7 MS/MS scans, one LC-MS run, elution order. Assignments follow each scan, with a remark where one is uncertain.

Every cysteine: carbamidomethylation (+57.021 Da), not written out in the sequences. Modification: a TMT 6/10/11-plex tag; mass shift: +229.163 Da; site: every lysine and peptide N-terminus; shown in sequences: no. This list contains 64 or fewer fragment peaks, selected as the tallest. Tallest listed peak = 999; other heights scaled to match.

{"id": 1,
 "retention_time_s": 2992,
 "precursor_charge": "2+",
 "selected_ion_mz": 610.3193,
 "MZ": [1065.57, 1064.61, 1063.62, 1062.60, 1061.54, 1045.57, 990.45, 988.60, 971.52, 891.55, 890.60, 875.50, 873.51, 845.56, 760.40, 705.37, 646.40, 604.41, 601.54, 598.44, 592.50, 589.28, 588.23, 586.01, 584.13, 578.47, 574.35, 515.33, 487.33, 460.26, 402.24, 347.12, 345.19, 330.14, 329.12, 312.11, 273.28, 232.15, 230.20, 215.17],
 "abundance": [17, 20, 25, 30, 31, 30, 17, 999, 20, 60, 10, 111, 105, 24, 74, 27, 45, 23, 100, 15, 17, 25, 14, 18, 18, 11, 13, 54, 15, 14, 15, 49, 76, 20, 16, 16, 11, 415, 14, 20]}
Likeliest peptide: DGIMNLN[Deamidated]GR
P(correct): 99%
Chemical formula: C47[13C]4H87N14[15N]O17S; Bonds covered: 7 of 8; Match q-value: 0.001; Protein's organism: Homo sapiens; Residues the ladder does not order: G2-I3
Identified fragments:
- y2-NH3, 215.17
- y2, 232.15
- y3-NH3, 330.14
- b1, 345.19
- y3, 347.12
- b3, 515.33
- precursor-H2O²⁺, 601.54
- b4, 646.40
- y6, 705.37
- b5, 760.40
- a6, 845.56
- b6, 873.51
- y8, 875.50
- b7-NH3, 971.52
- b7, 988.60
- b8, 1045.57

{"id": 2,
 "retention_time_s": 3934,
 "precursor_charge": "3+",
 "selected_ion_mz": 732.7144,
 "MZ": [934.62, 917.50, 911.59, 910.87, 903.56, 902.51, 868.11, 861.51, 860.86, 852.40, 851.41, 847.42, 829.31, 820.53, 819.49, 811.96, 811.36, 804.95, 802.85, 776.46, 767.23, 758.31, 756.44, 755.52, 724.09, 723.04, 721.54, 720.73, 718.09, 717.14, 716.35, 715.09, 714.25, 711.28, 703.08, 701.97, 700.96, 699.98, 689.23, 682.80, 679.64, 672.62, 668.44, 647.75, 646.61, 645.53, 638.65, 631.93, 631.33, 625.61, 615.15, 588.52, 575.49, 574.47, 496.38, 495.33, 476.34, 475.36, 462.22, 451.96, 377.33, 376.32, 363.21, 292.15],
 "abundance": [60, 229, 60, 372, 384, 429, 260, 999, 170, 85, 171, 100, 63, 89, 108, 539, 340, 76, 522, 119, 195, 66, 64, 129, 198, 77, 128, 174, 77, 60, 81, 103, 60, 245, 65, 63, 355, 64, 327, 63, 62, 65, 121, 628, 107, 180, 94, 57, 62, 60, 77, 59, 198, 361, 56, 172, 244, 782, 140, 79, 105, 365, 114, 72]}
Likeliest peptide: HQPYFPDM[Oxidation]DSSAVVK via the M+1 peak
P(correct): 99%
Chemical formula: C93[13C]8H153N21[15N]2O29S; Bonds covered: 9 of 14; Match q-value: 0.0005; Protein's organism: Homo sapiens; Residues the ladder does not order: H1-Q2, P3-Y4, P6-M8
Identified fragments:
- y1, 376.32
- y1 13C, 377.33
- b5²⁺, 451.96
- y2, 475.36
- y2 13C, 476.34
- b2, 495.33
- b2 13C, 496.38
- y3, 574.47
- b8²⁺, 631.33
- y4, 645.53
- y10²⁺, 647.75
- b9²⁺, 689.23
- b4, 755.52
- b4 13C, 756.44
- b12²⁺, 811.36
- y6, 819.49
- b13²⁺, 860.86
- b5, 902.51
- b14²⁺, 910.87
- y7-NH3, 917.50
- y7, 934.62

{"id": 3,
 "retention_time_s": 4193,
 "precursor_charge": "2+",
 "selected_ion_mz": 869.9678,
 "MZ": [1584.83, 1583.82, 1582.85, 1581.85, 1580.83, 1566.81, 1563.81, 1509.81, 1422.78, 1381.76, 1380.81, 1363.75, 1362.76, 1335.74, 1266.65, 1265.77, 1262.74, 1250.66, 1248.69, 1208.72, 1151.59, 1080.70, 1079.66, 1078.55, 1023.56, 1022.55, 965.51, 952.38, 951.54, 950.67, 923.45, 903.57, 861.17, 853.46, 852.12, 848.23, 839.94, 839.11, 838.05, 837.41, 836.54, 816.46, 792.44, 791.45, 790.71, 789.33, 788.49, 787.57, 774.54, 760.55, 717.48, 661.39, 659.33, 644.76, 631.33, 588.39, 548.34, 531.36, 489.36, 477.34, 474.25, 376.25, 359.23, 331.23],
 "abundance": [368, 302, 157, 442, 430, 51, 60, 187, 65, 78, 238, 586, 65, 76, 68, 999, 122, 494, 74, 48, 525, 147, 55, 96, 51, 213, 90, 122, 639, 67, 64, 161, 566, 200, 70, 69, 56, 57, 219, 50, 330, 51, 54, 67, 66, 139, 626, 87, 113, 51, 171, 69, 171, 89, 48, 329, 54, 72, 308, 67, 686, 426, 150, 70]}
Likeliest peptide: EDGQEYAQ[Deamidated]VIK
P(correct): 90%
Chemical formula: C71[13C]8H125N15[15N]2O26; Bonds covered: 10 of 10; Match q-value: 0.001; Residues the ladder does not order: none
Identified fragments:
- a1, 331.23
- b1, 359.23
- y1, 376.25
- b2, 474.25
- y2, 489.36
- b3, 531.36
- y3, 588.39
- a4, 631.33
- b4, 659.33
- y4, 717.48
- y5, 788.49
- y5 13C, 789.33
- precursor-H2O²⁺, 861.17
- a6, 923.45
- y6, 951.54
- y6 13C, 952.38
- b7, 1022.55
- b7 13C, 1023.56
- y7, 1080.70
- b8, 1151.59
- y8, 1208.72
- y9-NH3, 1248.69
- b9, 1250.66
- y9, 1265.77
- y9 13C, 1266.65
- a10, 1335.74
- y10-H2O, 1362.76
- b10, 1363.75
- y10, 1380.81
- y10 13C, 1381.76

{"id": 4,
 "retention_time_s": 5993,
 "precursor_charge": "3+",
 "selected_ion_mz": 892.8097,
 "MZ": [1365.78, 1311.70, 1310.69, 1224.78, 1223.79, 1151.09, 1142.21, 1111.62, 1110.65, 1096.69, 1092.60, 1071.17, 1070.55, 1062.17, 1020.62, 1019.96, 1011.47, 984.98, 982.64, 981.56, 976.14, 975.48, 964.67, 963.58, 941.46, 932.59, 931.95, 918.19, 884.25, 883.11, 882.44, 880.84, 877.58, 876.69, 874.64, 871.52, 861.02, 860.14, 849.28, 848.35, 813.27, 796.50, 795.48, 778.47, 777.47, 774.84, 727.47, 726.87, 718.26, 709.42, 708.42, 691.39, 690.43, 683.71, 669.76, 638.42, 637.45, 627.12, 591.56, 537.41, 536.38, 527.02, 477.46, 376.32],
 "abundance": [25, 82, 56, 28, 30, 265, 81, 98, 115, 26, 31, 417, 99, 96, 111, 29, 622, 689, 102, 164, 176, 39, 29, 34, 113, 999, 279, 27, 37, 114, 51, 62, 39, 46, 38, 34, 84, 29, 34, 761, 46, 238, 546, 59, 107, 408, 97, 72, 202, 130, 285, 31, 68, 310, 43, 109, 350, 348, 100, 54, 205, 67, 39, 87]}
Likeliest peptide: ATNTQHAVEAISLESVSATCK via the M+1 peak
P(correct): 95%
Chemical formula: C107[13C]8H193N29[15N]2O39S; Bonds covered: 14 of 20; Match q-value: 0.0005; Residues the ladder does not order: A1-H6, S15-V16
Identified fragments:
- y1, 376.32
- b7²⁺, 477.46
- b8²⁺, 527.02
- y2, 536.38
- y2 13C, 537.41
- b9²⁺, 591.56
- b10²⁺, 627.12
- y3, 637.45
- y3 13C, 638.42
- b11²⁺, 683.71
- y4-H2O, 690.43
- y4, 708.42
- y4 13C, 709.42
- b12²⁺, 726.87
- y5-H2O, 777.47
- y5, 795.48
- y5 13C, 796.50
- b14²⁺, 848.35
- b6, 882.44
- b16-H2O²⁺, 931.95
- b16²⁺, 941.46
- y7-H2O, 963.58
- y7, 981.56
- y7 13C, 982.64
- b17²⁺, 984.98
- b19²⁺, 1070.55
- y8-H2O, 1092.60
- y8, 1110.65
- y8 13C, 1111.62
- y9, 1223.79
- y9 13C, 1224.78
- y10, 1310.69
- b11, 1365.78

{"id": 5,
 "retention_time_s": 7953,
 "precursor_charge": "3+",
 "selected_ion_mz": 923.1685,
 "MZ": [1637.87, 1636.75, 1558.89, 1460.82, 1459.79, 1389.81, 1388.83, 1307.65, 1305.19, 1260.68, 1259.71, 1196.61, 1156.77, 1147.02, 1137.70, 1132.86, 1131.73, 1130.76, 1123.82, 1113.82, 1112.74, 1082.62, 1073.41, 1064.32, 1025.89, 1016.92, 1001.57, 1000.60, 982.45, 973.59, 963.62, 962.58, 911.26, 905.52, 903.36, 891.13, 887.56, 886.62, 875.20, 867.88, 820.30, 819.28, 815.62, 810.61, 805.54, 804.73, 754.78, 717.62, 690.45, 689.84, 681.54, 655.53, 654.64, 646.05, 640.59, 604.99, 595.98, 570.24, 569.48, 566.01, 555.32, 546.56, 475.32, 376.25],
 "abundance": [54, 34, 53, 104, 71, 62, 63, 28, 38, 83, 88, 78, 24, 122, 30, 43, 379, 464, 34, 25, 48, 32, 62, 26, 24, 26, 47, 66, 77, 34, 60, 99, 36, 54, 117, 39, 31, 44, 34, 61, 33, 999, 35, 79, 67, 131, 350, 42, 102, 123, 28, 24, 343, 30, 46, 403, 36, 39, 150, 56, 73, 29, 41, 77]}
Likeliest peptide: AWQSLANHAVAEEPAGTSLEVK via the M+1 peak
P(correct): 60%
Other contenders: AWQSLAN[Deamidated]HAVAEEPAGTSLEVK [40%]
The 1 Da shift has two readings: isotope or deamidation.
Protein's organism: Homo sapiens
Identified fragments, assuming the first:
- y1, 376.25
- y2, 475.32
- y9²⁺, 566.01
- b8²⁺, 569.48
- b9²⁺, 604.99
- b10²⁺, 654.64
- b11²⁺, 689.84
- y4, 717.62
- b12²⁺, 754.78
- y5, 804.73
- y5 13C, 805.54
- b13²⁺, 819.28
- b6, 886.62
- b15²⁺, 903.36
- y6, 905.52
- y7, 962.58
- y7 13C, 963.62
- b7, 1000.60
- b7 13C, 1001.57
- y9-H2O, 1112.74
- y9-H2O 13C, 1113.82
- y9, 1130.76
- y9 13C, 1131.73
- b20²⁺, 1147.02
- y10, 1259.71
- y10 13C, 1260.68
- b10, 1307.65
- y11, 1388.83
- y11 13C, 1389.81
- y12, 1459.79
- y13, 1558.89
- b13, 1636.75

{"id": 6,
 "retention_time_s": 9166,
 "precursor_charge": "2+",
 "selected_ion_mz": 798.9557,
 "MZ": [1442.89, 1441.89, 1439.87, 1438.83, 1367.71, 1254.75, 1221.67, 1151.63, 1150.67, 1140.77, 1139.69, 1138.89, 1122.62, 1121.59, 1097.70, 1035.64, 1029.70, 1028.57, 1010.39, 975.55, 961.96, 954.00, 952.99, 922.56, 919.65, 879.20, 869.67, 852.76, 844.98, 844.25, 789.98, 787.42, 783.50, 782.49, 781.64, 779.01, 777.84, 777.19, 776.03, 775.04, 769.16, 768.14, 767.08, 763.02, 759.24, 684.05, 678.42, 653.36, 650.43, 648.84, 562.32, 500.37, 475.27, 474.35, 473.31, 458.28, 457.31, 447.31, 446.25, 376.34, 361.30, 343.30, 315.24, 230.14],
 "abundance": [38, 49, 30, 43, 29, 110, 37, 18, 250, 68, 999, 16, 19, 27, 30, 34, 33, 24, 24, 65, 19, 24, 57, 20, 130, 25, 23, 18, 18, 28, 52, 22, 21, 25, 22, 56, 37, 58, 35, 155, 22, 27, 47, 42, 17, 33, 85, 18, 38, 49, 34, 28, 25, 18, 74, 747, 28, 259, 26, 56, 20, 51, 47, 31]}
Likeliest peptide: LN[Deamidated]GYPFLDAK
P(correct): 98%
Chemical formula: C70[13C]8H119N13[15N]2O20; Bonds covered: 7 of 9; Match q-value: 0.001; Protein's organism: Homo sapiens; Residues the ladder does not order: G3-Y4, P5-F6
Identified fragments:
- a1, 315.24
- b1, 343.30
- y1, 376.34
- y2, 447.31
- b2, 458.28
- y3, 562.32
- a4, 650.43
- b4, 678.42
- precursor-H2O²⁺, 789.98
- y6, 919.65
- b6, 922.56
- b7, 1035.64
- y8-H2O, 1121.59
- y8, 1139.69
- y8 13C, 1140.77
- b8, 1150.67
- b8 13C, 1151.63
- b9, 1221.67
- y9, 1254.75

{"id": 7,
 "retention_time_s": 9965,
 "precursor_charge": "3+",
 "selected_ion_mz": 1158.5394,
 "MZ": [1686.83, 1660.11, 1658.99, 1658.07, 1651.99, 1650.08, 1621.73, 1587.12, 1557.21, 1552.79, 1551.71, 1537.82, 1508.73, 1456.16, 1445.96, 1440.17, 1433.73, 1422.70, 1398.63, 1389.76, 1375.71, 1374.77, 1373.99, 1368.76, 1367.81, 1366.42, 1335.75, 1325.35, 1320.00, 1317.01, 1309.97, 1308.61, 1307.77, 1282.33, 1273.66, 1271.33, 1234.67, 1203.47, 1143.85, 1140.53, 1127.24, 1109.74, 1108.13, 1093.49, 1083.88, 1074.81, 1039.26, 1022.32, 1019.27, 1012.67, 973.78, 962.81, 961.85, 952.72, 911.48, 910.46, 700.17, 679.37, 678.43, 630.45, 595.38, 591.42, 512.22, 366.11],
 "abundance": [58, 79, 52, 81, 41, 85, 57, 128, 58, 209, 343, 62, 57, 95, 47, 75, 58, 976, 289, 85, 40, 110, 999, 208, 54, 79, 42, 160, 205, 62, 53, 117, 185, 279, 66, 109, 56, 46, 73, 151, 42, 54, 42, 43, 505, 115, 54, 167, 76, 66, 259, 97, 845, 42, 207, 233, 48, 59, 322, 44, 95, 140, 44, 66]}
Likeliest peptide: AVYDEQGTVDEDSPVLTQ[Deamidated]DRDWEAYWR
P(correct): 70%
Other contenders: AVYDEQ[Deamidated]GTVDEDSPVLTQDRDWEAYWR [5%]
The peaks do not settle the modification site.
Identified fragments, assuming the first:
- y8²⁺, 591.42
- y4, 595.38
- b4, 678.43
- b4 13C, 679.37
- y6, 910.46
- y15²⁺, 961.85
- y17²⁺, 1083.88
- b8, 1093.49
- b21-H2O²⁺, 1273.66
- b10, 1307.77
- b10 13C, 1308.61
- y22-H2O²⁺, 1325.35
- y23-H2O²⁺, 1389.76
- y23²⁺, 1398.63
- b23²⁺, 1440.17
- y24²⁺, 1456.16
- y11-H2O, 1508.73
- y25²⁺, 1537.82
- b12, 1551.71
- b12 13C, 1552.79
- b25²⁺, 1557.21
- y26²⁺, 1587.12
- b26²⁺, 1650.08

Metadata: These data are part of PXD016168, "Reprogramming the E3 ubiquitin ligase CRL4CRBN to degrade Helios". The origin of the sample is Homo sapiens. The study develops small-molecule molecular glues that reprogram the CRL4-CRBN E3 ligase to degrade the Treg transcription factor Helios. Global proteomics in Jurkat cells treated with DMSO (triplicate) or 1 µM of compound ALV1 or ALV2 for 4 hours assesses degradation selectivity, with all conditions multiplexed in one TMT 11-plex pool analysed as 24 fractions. The sample: run type: fraction series; strain: Jurkat; material: cells; health: T-cell acute lymphoblastic leukemia cell line; time: 4 hours; tmt channels: vehicle (DMSO) x3, ALV1 1 µM, ALV2 1 µM; fraction: 10. Proteins were digested with trypsin. Spectra from Orbitrap Fusion Lumos, fragmentation method CID. Low-resolution MS/MS; allow 0.5 m/z on fragment masses.